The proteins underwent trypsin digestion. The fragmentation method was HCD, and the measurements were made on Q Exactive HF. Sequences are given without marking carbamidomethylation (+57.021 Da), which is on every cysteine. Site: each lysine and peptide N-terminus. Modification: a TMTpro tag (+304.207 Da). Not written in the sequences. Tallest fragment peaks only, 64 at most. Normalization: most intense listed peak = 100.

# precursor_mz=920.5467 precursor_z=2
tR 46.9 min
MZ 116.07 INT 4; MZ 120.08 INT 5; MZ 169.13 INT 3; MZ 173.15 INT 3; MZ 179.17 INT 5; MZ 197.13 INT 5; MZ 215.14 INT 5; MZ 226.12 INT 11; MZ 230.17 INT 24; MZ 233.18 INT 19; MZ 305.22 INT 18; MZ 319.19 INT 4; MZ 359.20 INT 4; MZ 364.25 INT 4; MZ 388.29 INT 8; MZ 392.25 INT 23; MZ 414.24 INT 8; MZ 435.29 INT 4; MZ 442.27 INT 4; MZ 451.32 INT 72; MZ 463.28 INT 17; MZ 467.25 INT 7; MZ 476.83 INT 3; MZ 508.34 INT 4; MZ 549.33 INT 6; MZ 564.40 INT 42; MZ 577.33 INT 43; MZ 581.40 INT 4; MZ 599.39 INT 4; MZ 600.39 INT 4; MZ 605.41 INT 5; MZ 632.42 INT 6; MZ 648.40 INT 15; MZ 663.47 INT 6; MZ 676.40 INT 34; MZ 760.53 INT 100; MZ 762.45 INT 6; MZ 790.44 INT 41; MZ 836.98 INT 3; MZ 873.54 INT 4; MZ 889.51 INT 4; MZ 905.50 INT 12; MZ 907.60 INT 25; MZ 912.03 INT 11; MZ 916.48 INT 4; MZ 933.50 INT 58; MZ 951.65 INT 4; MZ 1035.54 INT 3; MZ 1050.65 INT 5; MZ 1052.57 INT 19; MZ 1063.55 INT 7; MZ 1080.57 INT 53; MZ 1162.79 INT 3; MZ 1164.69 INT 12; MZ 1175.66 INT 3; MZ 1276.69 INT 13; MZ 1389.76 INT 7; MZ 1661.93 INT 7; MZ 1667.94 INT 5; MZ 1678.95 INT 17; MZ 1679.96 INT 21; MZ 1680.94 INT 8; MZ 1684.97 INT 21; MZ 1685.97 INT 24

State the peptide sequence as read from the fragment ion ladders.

The precursor ion at m/z 920.5467 carries charge 2+, so its neutral mass is 1839.079 Da.

We read the y series from the C-terminus, starting from water plus a proton (19.018):
y1 451.32: +432.30 = K(+304.21)
y2 564.40: +113.08 = L/I
y3 663.47: +99.07 = V
y4 760.53: +97.06 = P
y5 907.60: +147.07 = F
y6 1050.65: +143.05 = E(+14.02)
y7 1164.69: +114.04 = N
From the end of the y ladder to the whole peptide (MH+): 675.40 = a stretch of undetermined residues

In the b series, reading runs from the N-terminus and begins at a proton (1.007):
b1 392.25: +391.24 = S with the terminal +304.21
b2 463.28: +71.03 = A
b3 577.33: +114.05 = N
b4 676.40: +99.07 = V
b5 790.44: +114.04 = N
b6 933.50: +143.06 = E(+14.02)
b7 1080.57: +147.07 = F
b9 1276.69: +196.12 = tentatively P + V, order unknown
b10 1389.76: +113.07 = L/I
Subtracting water and the last b ion from MH+: 432.32 = K(+304.21)

The sequence assigned to this spectrum is SANVNE(me)FPVLK, and its computed mass is 1839.075 Da. The steps do not tell L from I, so the letters chosen there are not shown by the ladders.

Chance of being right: 90%
Fragment annotation:
* 120.08 = immonium F
* 169.13 = PV-CO internal
* 197.13 = PV internal
* 305.22 = tag ion
* 364.25 = a1
* 392.25 = b1
* 435.29 = a2
* 451.32 = y1
* 463.28 = b2
* 549.33 = a3
* 564.40 = y2
* 577.33 = b3
* 648.40 = a4
* 663.47 = y3
* 676.40 = b4
* 760.53 = y4
* 762.45 = a5
* 790.44 = b5
* 905.50 = a6
* 907.60 = y5
* 912.03 = parent-NH3++
* 916.48 = b6-NH3
* 933.50 = b6
* 1050.65 = y6
* 1052.57 = a7
* 1063.55 = b7-NH3
* 1080.57 = b7
* 1164.69 = y7
* 1276.69 = b9
* 1389.76 = b10